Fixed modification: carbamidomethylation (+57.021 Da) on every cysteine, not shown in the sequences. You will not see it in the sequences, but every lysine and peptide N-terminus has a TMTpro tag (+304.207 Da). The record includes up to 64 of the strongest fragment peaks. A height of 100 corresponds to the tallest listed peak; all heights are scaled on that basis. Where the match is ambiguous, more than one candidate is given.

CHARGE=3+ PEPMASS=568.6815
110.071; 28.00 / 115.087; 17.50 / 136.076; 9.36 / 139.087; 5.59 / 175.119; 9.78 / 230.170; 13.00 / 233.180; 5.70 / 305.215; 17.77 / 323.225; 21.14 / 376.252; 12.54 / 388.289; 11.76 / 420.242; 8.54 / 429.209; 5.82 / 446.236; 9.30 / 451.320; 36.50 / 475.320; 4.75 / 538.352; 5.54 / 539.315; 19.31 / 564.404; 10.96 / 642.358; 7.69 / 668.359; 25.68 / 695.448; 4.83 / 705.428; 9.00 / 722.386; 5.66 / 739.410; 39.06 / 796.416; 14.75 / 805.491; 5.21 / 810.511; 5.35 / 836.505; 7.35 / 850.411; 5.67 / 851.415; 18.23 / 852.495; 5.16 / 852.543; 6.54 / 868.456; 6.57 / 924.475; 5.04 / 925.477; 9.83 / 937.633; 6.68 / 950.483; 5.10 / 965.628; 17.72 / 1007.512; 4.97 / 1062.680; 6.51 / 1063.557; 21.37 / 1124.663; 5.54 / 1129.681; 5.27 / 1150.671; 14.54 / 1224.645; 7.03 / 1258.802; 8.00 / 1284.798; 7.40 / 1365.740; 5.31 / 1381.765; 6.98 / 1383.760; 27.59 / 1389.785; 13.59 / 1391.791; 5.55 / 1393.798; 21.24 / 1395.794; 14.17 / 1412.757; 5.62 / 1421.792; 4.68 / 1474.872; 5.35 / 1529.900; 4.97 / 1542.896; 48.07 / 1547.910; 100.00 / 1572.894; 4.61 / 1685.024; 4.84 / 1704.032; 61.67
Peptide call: DKLPPVPSSR
Certainty: 0.99
Modified residues: only the fixed ones
Theoretical neutral mass: 1703.0227 Da
Intensity explained: 25%
Bond coverage: 6 of 9
Protein: E3 ubiquitin-protein ligase CBL (Cbl, A0A8I6G3R2)
Residues: 575-584
Organism: Rattus norvegicus
Observed mass: 1703.023 Da
Stretches of unproven order: P5-V6, P7-S9
Labelled peaks: 175.119 y1, 305.215 cleaved tag, 420.242 b1, 429.209 y4-17, 446.236 y4, 642.358 y6, 722.386 y7-17, 739.410 y7, 852.495 y8, 852.543 b2, 937.633 a3, 965.628 b3, 1062.680 b4, 1258.802 b6, 1284.798 y9, 1704.032 precursor

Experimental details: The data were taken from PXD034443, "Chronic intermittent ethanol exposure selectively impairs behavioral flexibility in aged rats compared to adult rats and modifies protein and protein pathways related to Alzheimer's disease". Sampled organism(s): Rattus norvegicus. Conditions of this sample: material: hippocampus; time: young adult (8 weeks old at start); tmt mix: ethanol gavage and water gavage rats; fraction: 9. The protease here was trypsin. The mass spectrometer was Q Exactive HF.